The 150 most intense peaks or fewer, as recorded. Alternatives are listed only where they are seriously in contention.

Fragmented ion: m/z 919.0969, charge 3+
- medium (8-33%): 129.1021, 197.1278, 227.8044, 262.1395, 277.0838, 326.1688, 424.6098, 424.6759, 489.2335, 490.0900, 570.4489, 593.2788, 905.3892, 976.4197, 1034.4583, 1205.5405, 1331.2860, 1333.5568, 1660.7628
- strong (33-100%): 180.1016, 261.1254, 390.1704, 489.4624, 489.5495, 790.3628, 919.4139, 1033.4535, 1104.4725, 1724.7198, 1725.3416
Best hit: LM(ox)EIAQQQHAQQQTAGADASANNAKD, probability 0.90
Modifications: oxidation on M2 | Elemental formula: C110H179N37O44S | Share of listed intensity explained: 44% | Cleavages seen: 10 of 25 | From protein: Chaperone protein DnaK (dnaK, P0A6Z0) | Termini: one end was not made by the enzyme | Order not fixed by the main ion series: L1-M2, I4-H9, A10-Q13, A19-A24, K25-D26
Fragment annotation: b3 at 390.17, y11 at 1033.45, b2 at 261.13, y12 at 1104.47, y8 at 790.36, y13 at 1205.54, y11 isotope at 1034.46, y9 at 905.39, b2-CH4SO at 197.13, b3-CH4SO at 326.17, y17 at 1660.76, int(M(ox)E) at 277.08, y2 at 262.14, y10 at 976.42

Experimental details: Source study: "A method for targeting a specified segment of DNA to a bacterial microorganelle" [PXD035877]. In terms of species, the sample is from Escherichia coli. The study repurposes the Citrobacter freundii propanediol utilisation (Pdu) microcompartment, expressed in Escherichia coli, to package a specified DNA segment via an engineered LacI repressor targeted into the shell lumen. Twin-Strep-tagged microcompartments were affinity-purified, separated by SDS-PAGE, and selected gel bands were analysed by mass spectrometry to identify shell proteins and the PduD(1-18)-LacI-EGFP fusion. Conditions of this sample: strain: JW0336 (Keio collection, lacI deletion); material: affinity-purified Pdu microcompartments; treatment: L-arabinose induction; dose: 0.4% L-arabinose; time: 1 h induction; medium: M9 minimal medium with 0.2% glucose; extract: SDS-PAGE gel band tryptic digest; method: nanoLC C18, solariX XR FT-ICR, HCD MS/MS. Proteolysis: trypsin. Fragment ions were generated by HCD.